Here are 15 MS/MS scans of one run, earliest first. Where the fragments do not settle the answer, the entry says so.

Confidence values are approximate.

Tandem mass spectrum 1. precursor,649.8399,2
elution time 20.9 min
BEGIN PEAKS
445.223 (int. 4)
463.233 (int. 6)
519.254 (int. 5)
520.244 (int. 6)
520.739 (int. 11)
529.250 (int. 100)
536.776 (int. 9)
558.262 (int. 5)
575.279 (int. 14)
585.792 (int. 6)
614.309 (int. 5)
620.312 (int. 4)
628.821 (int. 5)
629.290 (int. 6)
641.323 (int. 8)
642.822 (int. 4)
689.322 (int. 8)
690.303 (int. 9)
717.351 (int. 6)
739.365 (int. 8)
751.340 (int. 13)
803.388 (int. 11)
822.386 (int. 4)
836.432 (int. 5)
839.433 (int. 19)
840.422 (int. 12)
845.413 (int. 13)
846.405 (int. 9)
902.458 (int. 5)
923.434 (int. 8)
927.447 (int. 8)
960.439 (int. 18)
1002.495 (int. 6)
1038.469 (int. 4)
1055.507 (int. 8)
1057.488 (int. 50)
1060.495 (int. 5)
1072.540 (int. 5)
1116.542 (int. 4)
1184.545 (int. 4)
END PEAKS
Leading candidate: KIPN[Deamidated]GVNGVEDR
Chance of being right: 90%
Other contenders: KIPNGVN[Deamidated]GVEDR 5%
The doubt is over which residue is modified.
Modifications: deamidation on N4
Chemical formula: C54H91N17O20
Explained intensity: 53%
Bond coverage: 6 of 11
Neutral mass: 1297.665 Da
Residues the ladder does not order: G5-V6, G8-R12
Peak identities (first sequence):
520.244 → y10-H2O²⁺
520.739 → y10-NH3²⁺
529.250 → y10²⁺
575.279 → y5
585.792 → y11²⁺
641.323 → parent-NH3²⁺
689.322 → y6
845.413 → y8
960.439 → y9
1057.488 → y10

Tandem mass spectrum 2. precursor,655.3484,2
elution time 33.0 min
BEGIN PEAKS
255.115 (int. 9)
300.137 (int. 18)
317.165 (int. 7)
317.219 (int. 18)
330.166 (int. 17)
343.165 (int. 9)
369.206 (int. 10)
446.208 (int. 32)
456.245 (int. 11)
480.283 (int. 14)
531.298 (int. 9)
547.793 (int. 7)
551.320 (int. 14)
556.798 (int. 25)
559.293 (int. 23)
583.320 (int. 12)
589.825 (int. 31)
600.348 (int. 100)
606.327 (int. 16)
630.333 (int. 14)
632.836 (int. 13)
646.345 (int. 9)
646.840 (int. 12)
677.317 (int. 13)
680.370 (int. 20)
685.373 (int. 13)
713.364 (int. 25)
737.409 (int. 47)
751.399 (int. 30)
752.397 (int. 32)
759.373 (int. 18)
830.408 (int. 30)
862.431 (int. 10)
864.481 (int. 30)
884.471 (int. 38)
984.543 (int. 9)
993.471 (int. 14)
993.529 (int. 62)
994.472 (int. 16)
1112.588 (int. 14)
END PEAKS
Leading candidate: MK[Carbamidomethyl]EIAEAYLGK
Chance of being right: 75%
Other contenders: something else 25%
Neutral mass: 1308.682 Da
Peak identities:
300.137 → b2-NH3
317.165 → b2
317.219 → y3
446.208 → b3
480.283 → y4
531.298 → a4
551.320 → y5
559.293 → b4
589.825 → y10²⁺
630.333 → b5
646.345 → parent-H2O²⁺
680.370 → y6
751.399 → y7
759.373 → b6
830.408 → b7
864.481 → y8
993.471 → b8
993.529 → y9
994.472 → b8 iso1

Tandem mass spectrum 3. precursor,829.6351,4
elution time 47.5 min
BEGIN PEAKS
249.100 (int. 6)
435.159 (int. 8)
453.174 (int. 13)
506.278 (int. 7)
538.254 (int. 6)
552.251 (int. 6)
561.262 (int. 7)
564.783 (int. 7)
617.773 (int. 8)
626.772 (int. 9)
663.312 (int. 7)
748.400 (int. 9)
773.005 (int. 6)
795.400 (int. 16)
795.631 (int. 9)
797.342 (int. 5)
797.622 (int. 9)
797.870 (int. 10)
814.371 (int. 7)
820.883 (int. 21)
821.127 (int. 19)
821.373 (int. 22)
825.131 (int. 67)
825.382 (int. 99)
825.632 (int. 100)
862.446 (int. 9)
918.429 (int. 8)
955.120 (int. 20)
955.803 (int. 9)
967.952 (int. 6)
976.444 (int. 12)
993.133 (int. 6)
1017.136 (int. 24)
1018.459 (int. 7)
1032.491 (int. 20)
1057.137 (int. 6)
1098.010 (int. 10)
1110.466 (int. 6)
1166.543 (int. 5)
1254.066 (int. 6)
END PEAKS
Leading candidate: no confident match
Neutral mass: 3314.511 Da

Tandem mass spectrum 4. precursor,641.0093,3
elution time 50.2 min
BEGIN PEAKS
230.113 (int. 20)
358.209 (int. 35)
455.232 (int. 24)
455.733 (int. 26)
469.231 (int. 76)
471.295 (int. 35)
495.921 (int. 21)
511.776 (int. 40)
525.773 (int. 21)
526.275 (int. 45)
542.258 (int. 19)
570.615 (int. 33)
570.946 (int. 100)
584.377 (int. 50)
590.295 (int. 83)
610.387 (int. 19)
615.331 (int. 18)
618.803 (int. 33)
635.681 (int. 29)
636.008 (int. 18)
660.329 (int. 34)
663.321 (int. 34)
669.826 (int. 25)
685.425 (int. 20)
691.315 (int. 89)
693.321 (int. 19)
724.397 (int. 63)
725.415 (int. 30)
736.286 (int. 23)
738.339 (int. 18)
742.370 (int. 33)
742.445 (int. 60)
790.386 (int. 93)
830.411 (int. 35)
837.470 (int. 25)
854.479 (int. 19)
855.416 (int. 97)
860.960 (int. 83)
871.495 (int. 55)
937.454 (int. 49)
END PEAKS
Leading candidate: SLSEHHVFLEGTLLKPN
Chance of being right: 99%
Other contenders: -
Modifications: none
Chemical formula: C87H137N23O26
Explained intensity: 55%
Bond coverage: 11 of 16
Neutral mass: 1920.006 Da
Residues the ladder does not order: S1-L2, S3-H6, P16-N17
Peak identities:
230.113 → y2
358.209 → y3
469.231 → b8²⁺
471.295 → y4
525.773 → b9²⁺
584.377 → y5
590.295 → b10²⁺
618.803 → b11²⁺
660.329 → b12-H2O²⁺
663.321 → a6
685.425 → y6
691.315 → b6
725.415 → y7-NH3
742.445 → y7
790.386 → b7
860.960 → y15²⁺
871.495 → y8
937.454 → b8

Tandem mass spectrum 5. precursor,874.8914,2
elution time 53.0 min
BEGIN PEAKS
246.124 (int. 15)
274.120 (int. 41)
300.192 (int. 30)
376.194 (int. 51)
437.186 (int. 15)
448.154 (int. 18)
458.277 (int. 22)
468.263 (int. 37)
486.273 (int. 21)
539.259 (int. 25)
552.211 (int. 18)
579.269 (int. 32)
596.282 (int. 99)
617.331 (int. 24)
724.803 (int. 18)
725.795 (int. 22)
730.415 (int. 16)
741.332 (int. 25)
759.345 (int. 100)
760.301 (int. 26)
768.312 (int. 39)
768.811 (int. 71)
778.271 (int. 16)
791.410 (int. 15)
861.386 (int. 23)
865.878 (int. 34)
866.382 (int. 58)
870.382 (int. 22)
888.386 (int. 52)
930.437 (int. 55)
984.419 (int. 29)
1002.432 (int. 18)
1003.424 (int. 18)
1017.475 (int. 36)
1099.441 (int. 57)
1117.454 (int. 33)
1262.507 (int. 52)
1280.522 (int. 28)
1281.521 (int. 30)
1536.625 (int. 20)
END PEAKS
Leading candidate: none found
Neutral mass: 1747.768 Da

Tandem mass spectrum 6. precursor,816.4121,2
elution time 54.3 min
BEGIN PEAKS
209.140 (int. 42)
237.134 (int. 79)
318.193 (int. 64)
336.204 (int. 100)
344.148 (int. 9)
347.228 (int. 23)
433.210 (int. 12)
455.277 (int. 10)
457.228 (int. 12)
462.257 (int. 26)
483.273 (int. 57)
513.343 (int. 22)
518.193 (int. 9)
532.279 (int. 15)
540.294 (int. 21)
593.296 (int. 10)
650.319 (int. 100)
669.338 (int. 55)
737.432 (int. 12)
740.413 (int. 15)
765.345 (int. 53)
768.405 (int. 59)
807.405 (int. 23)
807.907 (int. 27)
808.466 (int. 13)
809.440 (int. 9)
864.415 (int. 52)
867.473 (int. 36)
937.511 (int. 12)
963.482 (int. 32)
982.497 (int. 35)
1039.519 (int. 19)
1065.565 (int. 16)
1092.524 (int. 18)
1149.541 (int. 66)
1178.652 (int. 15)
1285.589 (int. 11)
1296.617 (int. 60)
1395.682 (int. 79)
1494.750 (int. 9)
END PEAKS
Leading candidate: HVVFGEVVDGMDTVK
Chance of being right: 75%
Other contenders: something else 25%
Neutral mass: 1630.810 Da
Peak identities:
209.140 → a2
237.134 → b2
318.193 → b3-H2O
336.204 → b3
347.228 → y3
433.210 → internal VFGE
455.277 → a4
462.257 → y4
483.273 → b4
540.294 → b5
593.296 → y5
650.319 → y6
669.338 → b6
740.413 → a7
765.345 → y7
768.405 → b7
807.405 → parent-H2O²⁺
807.907 → parent-H2O²⁺ iso1
864.415 → y8
867.473 → b8
963.482 → y9
982.497 → b9
1039.519 → b10
1092.524 → y10
1149.541 → y11
1285.589 → b12
1296.617 → y12
1395.682 → y13
1494.750 → y14

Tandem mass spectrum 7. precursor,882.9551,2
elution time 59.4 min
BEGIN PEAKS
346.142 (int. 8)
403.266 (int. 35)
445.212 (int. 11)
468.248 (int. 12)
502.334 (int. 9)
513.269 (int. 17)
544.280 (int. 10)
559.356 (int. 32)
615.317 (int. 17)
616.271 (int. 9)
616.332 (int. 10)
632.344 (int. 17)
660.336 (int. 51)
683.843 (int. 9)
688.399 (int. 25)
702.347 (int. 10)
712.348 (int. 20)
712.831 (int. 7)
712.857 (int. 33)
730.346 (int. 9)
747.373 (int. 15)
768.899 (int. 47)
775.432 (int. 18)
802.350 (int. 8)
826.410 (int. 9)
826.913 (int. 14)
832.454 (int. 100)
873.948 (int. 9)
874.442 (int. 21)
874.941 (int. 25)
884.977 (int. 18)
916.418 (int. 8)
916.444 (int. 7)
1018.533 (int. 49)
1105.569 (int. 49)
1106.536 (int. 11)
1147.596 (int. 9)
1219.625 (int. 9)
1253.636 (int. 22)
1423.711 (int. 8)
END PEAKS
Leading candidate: LDIGNFSWGSEGVAK[Carbamidomethyl]K
Chance of being right: 65%
Other contenders: LDIGNFSWGSEGVAKK[Carbamidomethyl] 5%; something else 30%
The doubt is over which residue is modified.
Neutral mass: 1763.896 Da
Peak identities (first sequence):
403.266 → y3
502.334 → y4
513.269 → b5
544.280 → y10-H2O²⁺
559.356 → y5
632.344 → a6
660.336 → b6
683.843 → y12²⁺
688.399 → y6
712.348 → y13²⁺
730.346 → b7-NH3
747.373 → b7
768.899 → y14²⁺
775.432 → y7
826.410 → y15²⁺
826.913 → y15²⁺ iso1
832.454 → y8
873.948 → parent-H2O²⁺
874.442 → parent-NH3²⁺
874.941 → parent-NH3²⁺ iso1
916.418 → b8-NH3
1018.533 → y9
1105.569 → y10
1423.711 → y13

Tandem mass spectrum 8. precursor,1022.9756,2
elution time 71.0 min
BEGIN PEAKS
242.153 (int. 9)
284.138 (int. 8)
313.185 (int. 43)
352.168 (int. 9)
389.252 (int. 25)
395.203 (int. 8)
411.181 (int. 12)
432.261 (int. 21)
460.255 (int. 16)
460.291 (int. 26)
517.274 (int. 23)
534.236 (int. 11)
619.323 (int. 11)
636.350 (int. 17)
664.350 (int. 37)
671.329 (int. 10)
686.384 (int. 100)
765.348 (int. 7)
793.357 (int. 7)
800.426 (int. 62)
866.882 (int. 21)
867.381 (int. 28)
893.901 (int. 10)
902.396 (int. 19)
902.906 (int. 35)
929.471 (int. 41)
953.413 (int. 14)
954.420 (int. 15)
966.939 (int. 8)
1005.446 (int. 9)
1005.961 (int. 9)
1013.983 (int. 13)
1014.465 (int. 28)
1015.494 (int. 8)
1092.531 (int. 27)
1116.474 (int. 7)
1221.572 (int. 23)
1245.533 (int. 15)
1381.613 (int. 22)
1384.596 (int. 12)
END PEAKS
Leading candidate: LQAFGFC[Carbamidomethyl]EYENPE[Methyl]GTLR
Chance of being right: 70%
Other contenders: LQAFGFC[Carbamidomethyl]EYENPEGTLR[Methyl] 15%; something else 15%
The doubt is over which residue is modified.
Neutral mass: 2043.937 Da
Peak identities (first sequence):
242.153 → b2
313.185 → b3
352.168 → internal FGF
389.252 → y3
432.261 → a4
460.255 → b4
517.274 → b5
636.350 → a6
664.350 → b6
686.384 → y6
793.357 → y13²⁺
800.426 → y7
866.882 → y14²⁺
867.381 → y14²⁺ iso1
893.901 → y15-NH3²⁺
902.396 → y15²⁺
902.906 → y15²⁺ iso1
929.471 → y8
953.413 → b8
954.420 → b8 iso1
1013.983 → parent-H2O²⁺
1014.465 → parent-NH3²⁺
1092.531 → y9
1116.474 → b9
1221.572 → y10
1245.533 → b10
1381.613 → y11

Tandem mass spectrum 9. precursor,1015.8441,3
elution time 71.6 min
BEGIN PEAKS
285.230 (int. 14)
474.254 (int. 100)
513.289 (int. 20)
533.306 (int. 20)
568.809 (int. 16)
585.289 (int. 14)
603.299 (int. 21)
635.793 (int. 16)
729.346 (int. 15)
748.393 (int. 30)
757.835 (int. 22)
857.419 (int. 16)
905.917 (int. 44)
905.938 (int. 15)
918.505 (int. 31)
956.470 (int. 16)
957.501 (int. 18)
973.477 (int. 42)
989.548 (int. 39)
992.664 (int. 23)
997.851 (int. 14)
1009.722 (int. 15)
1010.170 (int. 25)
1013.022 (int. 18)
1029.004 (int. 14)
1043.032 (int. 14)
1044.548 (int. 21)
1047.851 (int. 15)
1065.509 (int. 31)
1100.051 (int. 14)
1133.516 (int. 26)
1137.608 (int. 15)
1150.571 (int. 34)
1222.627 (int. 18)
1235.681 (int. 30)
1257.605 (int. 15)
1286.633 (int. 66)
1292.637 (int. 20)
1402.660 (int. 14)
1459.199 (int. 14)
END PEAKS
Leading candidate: unassigned
Neutral mass: 3044.510 Da

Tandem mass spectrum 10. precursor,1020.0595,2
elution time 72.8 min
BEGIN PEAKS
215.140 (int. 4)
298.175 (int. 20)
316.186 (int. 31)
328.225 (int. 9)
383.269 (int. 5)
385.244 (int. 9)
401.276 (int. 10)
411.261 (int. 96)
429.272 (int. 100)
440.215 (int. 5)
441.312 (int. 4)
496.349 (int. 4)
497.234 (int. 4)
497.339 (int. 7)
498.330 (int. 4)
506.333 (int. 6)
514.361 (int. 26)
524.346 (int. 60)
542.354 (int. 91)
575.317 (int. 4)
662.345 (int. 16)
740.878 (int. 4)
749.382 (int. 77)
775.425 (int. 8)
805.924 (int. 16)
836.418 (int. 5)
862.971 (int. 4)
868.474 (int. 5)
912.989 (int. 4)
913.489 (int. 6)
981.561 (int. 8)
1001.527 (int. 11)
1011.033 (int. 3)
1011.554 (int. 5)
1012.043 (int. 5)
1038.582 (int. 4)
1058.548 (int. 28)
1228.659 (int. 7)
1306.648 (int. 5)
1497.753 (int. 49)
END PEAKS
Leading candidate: not identified
Neutral mass: 2038.104 Da

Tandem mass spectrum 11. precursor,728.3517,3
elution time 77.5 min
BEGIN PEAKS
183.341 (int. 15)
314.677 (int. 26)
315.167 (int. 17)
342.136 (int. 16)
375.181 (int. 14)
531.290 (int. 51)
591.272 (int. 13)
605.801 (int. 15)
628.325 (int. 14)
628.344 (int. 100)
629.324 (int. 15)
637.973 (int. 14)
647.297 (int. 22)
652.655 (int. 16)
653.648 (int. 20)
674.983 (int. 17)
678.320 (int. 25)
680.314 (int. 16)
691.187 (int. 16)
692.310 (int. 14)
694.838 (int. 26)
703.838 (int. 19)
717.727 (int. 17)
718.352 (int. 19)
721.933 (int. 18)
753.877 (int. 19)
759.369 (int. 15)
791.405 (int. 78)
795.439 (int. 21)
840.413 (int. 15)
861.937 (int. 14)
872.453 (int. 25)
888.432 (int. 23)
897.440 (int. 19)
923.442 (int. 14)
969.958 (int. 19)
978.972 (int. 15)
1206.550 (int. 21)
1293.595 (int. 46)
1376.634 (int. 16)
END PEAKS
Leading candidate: DLYANTVLSGGT[Dehydrated]SMYPGIADR
Chance of being right: 20%
Other contenders: DLYANTVLSGGTS[Dehydrated]MYPGIADR 15%; something else 65%
The doubt is over which residue is modified.
Neutral mass: 2182.033 Da
Peak identities (first sequence):
314.677 → y6²⁺
315.167 → internal NTV
531.290 → y5
628.344 → y6
647.297 → y13²⁺
678.320 → b6
694.838 → y14-H2O²⁺
703.838 → y14²⁺
759.369 → b7-H2O
791.405 → y7
872.453 → b8-H2O
1206.550 → y12
1293.595 → y13

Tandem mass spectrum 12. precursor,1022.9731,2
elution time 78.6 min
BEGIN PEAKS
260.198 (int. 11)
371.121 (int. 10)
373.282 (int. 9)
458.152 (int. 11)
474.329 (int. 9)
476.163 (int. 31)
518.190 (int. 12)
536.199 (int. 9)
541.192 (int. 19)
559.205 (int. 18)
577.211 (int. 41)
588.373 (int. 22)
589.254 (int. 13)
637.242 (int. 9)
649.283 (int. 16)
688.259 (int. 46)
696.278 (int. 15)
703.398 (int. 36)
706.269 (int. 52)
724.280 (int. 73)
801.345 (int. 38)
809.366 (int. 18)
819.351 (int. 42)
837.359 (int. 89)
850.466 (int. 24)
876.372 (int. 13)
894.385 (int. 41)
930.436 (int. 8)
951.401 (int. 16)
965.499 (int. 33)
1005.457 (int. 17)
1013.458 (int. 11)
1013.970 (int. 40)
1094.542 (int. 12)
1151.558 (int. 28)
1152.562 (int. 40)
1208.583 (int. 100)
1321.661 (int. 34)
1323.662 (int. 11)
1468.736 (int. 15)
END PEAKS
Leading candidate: STN[Deamidated]GDTFLGGEDFDNTLLK
Chance of being right: 95%
Other contenders: -
Modifications: deamidation on N3
Chemical formula: C88H133N21O35
Explained intensity: 79%
Bond coverage: 13 of 18
Neutral mass: 2043.932 Da
Residues the ladder does not order: S1-D5, L18-K19
Peak identities:
260.198 → y2
373.282 → y3
458.152 → b5-H2O
474.329 → y4
476.163 → b5
559.205 → b6-H2O
577.211 → b6
588.373 → y5
703.398 → y6
706.269 → b7-H2O
724.280 → b7
809.366 → a8
819.351 → b8-H2O
837.359 → b8
850.466 → y7
876.372 → b9-H2O
894.385 → b9
951.401 → b10
965.499 → y8
1013.970 → parent-H2O²⁺
1094.542 → y9
1151.558 → y10
1152.562 → y10 iso1
1208.583 → y11
1321.661 → y12
1468.736 → y13

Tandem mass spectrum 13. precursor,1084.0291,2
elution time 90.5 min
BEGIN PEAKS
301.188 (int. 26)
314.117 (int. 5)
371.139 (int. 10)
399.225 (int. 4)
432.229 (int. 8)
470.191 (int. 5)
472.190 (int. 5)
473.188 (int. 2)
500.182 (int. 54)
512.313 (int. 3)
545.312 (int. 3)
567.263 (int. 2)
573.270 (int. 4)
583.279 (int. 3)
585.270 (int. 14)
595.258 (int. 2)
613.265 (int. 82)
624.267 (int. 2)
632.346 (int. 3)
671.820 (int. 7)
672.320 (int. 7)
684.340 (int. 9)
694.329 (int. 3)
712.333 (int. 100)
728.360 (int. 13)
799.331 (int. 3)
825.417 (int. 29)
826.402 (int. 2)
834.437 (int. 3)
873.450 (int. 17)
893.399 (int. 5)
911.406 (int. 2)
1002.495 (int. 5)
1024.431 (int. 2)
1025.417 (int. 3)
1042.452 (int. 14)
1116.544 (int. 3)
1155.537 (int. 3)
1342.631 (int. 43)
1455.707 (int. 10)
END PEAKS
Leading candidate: C[Pyro-carbamidomethyl]GIGELVLPENEPGSSIMPGK
Chance of being right: 70%
Other contenders: something else 30%
Neutral mass: 2166.044 Da
Peak identities:
301.188 → y3
314.117 → b3
371.139 → b4
399.225 → internal GELV
432.229 → y4
470.191 → internal PENE
500.182 → b5
545.312 → y5
573.270 → internal PGSSIM
585.270 → a6
595.258 → b6-H2O
613.265 → b6
624.267 → internal PENEPG
632.346 → y6
671.820 → y13²⁺
672.320 → y13²⁺ iso1
684.340 → a7
694.329 → b7-H2O
712.333 → b7
728.360 → y14²⁺
825.417 → b8
834.437 → y16²⁺
873.450 → y9
1002.495 → y10
1116.544 → y11
1342.631 → y13
1455.707 → y14

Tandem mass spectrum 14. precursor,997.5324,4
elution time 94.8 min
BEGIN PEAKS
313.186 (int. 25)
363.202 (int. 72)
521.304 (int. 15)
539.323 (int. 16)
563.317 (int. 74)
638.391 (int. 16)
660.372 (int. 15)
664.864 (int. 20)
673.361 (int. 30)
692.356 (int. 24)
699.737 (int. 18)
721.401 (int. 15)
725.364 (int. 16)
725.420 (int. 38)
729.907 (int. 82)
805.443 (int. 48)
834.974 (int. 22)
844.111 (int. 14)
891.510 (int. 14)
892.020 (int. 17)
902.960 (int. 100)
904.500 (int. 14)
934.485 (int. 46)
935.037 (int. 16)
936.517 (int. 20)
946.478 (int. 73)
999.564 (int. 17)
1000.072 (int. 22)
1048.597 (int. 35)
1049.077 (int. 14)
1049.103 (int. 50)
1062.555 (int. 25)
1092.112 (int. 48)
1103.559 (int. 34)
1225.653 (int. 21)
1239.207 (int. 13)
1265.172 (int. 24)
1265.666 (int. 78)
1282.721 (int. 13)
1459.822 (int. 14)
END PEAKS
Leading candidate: none found
Neutral mass: 3986.100 Da

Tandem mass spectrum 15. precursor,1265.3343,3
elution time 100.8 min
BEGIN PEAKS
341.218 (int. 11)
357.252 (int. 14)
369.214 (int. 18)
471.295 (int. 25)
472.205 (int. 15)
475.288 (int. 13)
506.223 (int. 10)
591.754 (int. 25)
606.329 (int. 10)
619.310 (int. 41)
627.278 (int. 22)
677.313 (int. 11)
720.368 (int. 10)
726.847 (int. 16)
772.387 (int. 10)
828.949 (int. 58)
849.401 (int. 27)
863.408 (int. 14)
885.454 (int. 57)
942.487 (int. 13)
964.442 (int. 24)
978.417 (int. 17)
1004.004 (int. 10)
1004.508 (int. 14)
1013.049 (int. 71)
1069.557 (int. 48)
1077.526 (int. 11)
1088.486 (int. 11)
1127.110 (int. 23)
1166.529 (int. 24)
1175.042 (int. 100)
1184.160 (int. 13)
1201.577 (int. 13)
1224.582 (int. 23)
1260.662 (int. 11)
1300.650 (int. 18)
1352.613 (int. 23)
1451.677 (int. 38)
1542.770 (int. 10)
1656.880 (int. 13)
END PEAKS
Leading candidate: not identified
Neutral mass: 3792.981 Da

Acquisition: Organism: Adineta vaga. Experimental condition: material: whole animal soluble protein extract. Digestion was done with trypsin. The data come from timsTOF Pro.